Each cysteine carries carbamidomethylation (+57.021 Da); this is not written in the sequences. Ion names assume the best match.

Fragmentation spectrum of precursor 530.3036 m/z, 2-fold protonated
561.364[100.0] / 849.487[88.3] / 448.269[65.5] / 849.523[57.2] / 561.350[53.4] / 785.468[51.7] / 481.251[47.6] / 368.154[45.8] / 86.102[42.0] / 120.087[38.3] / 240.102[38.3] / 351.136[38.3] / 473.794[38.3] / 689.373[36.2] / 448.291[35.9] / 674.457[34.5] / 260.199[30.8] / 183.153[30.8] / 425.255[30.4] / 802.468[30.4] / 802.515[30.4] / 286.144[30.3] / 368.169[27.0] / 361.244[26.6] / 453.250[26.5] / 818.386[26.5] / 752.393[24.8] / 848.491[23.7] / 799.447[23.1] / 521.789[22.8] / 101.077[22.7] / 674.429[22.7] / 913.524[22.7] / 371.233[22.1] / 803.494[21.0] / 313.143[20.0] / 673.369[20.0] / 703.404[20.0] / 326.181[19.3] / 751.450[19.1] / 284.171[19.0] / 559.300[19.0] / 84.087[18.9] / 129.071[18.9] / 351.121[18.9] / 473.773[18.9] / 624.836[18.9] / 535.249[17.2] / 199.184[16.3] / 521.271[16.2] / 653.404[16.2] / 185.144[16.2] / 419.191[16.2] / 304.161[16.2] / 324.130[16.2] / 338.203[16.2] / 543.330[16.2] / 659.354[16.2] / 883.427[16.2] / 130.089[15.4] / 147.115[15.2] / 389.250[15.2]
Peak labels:
130.089 y1-NH3
147.115 y1
240.102 b2-H2O
260.199 y2
361.244 y3
368.154 b3-H2O
448.269 y4
481.251 b4-H2O
521.789 parent-NH3++
561.364 y5
674.457 y6
785.468 y7-NH3
802.515 y7
913.524 y8-NH3
Putative IDs:
1. EQQLLSTLK: 99%
PTMs: none | Molecular formula: C46H82N12O16 | Error: -4.3 ppm | Backbone bonds with an ion: 7 of 8 | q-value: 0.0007 | Organism: Homo sapiens | Order not fixed by the main ion series: E1-Q2

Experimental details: The sample is from Homo sapiens. The sample: strain: induced pluripotent stem cell line 606A1, passage 46; material: cell lysate. The digesting enzyme was trypsin. The measurements were made on TripleTOF 5600.